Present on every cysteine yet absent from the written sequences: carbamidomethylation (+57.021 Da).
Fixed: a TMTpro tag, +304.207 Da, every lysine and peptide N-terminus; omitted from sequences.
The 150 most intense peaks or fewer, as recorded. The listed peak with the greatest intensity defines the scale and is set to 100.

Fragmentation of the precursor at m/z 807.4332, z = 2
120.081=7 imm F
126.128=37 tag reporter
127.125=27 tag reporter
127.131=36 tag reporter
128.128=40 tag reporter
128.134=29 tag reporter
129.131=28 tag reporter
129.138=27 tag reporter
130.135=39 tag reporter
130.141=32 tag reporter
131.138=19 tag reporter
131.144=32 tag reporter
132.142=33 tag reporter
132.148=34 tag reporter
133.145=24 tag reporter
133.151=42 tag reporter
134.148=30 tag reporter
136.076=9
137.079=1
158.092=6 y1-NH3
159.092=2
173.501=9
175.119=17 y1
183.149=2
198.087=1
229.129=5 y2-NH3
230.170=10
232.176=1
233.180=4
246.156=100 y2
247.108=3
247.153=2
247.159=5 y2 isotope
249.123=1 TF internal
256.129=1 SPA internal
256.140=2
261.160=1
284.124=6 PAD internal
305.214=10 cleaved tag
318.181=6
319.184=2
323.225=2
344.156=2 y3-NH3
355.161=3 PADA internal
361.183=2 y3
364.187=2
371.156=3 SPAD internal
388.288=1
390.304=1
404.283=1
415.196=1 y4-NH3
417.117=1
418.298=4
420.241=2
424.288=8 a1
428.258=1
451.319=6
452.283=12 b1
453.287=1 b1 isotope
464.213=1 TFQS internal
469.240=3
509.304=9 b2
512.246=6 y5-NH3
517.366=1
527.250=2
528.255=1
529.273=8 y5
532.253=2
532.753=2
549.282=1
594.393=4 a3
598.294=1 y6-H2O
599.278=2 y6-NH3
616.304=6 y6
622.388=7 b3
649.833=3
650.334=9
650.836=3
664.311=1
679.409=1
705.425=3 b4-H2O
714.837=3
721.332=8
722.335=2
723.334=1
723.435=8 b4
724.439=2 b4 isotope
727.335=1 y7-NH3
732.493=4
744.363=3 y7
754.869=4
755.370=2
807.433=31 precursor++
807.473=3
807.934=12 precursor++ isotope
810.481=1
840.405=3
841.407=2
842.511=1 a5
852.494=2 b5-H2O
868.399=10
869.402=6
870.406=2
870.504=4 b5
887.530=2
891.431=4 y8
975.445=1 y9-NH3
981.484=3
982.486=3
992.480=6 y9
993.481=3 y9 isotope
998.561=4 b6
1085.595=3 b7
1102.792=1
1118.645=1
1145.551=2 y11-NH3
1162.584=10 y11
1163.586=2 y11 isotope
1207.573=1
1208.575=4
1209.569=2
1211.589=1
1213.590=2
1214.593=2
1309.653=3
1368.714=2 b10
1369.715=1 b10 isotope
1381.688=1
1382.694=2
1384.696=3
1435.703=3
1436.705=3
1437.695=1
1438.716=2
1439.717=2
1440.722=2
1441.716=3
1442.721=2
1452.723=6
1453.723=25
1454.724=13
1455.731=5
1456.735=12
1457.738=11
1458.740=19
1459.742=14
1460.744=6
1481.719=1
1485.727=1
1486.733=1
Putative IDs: {"FGLTFQSPADAR": "firm, 99%"}
PTMs: only the fixed ones
Formula: C67[13C]7H113N17[15N]2O21
Calculated mass: 1612.8534 Da
Matched intensity: 73%
Precursor neutral mass: 1612.852 Da
Residues the ladder does not order: P8-A9

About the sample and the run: The analysed material came from Rattus norvegicus. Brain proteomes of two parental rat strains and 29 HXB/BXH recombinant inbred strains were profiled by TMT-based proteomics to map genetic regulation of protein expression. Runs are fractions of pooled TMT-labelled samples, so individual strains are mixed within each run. The sample: material: whole brain. The protease used was trypsin. Precursors were fragmented using HCD; instrument: Orbitrap Fusion.